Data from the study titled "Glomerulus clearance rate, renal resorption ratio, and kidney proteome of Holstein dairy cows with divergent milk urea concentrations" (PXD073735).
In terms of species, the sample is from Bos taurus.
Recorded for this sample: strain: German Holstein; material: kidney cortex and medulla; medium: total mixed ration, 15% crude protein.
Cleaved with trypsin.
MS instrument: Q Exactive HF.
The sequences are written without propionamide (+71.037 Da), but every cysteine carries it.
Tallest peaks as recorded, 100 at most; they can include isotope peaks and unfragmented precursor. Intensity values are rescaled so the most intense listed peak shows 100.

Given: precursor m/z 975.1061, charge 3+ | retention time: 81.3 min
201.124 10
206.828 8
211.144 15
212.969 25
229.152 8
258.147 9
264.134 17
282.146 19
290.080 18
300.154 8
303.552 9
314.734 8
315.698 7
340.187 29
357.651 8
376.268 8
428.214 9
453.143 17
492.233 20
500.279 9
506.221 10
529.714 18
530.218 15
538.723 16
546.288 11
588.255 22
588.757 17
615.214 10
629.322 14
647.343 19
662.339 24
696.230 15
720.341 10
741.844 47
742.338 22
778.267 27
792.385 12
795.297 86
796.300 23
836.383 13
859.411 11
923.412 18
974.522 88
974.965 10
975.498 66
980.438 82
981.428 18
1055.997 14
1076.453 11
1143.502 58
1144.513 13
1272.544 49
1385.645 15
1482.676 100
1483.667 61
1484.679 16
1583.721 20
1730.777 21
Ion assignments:
492.23 y4
662.34 y6
836.38 y7
923.41 y8
980.44 y9
1143.50 y10
1272.54 y11
1385.65 y12
1482.68 y13
741.84 y13 2+
1583.72 y14
1730.78 y15
290.08 b2
453.14 b3
696.23 b5
795.30 b6
258.15 y2-H2O
1056.00 y19-H2O 2+
778.27 b6-NH3
201.12 int. TV
211.14 int. PL
282.15 int. PTT-H2O
300.15 int. PTT
340.19 int. PLE
647.34 int. PTTVFT
796.30 b6 13C
1144.51 y10 13C
1483.67 y13 13C
1484.68 y13 13C2
Likeliest peptide: CDYENVPTTVFTPLEYGSCGLSEEK
Posterior probability: 0.99
Monoisotopic mass: 2922.2939 Da | Precursor mass error: +0.9 ppm | Matched intensity: 64% | Bond coverage: 15 of 24 | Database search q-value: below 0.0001 | Protein's organism: Bos taurus | Precursor neutral mass: 2922.296 Da